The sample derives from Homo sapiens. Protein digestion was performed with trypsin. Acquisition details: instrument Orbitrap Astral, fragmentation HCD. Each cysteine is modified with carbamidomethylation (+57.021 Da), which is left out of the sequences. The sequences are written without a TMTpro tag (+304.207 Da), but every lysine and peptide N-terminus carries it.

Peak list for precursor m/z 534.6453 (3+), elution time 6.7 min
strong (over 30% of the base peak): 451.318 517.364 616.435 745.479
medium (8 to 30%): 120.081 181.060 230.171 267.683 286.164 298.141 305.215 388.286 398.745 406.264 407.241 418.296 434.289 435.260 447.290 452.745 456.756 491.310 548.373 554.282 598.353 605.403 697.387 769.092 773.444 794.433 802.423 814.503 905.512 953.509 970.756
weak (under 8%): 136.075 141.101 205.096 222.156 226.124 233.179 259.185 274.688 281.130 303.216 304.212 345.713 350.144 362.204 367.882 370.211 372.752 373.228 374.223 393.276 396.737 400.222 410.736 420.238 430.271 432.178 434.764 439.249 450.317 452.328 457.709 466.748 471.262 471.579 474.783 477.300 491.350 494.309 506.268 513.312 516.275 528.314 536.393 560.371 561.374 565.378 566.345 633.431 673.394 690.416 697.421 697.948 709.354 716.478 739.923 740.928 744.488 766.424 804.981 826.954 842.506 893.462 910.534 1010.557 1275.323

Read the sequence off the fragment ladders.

Precursor at m/z 534.6453 and 3+, hence neutral mass 1600.914 Da.

y-ion ladder, read starting at the C-terminus, from H2O plus a proton (19.018):
y1 451.318: +432.300 = K(+304.21)
y2 598.353: +147.035 = M(+15.99)
y3 697.421: +99.068 = V
Delta mass, final y ion to intact peptide (MH+): 904.50 = an unread stretch

b-ion series, N-terminus onward, starting at 1.007 (a proton):
b1 418.296: +417.289 = L/I with the terminal +304.21
b2 517.364: +99.068 = V
b3 616.435: +99.071 = V
b4 745.479: +129.044 = E
b5 905.512: +160.033 = C(+57.02)
MH+ less water exceeds the last b ion by 678.40, corresponding to an unread stretch

So the match is LVVECVM(+15.99)K, and its mass works out to 1600.918 Da. The steps do not tell L from I, so the letters chosen there are not shown by the ladders.

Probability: 0.99
Assigned peaks: 517.364 [b2]; 451.318 [y1]; 616.435 [b3]; 745.479 [b4]; 598.353 [y2]; 434.289 [y1-17]; 305.215 [tag ion]; 905.512 [b5]; 418.296 [b1]; 513.312 [precursor-64^3+]; 697.421 [y3]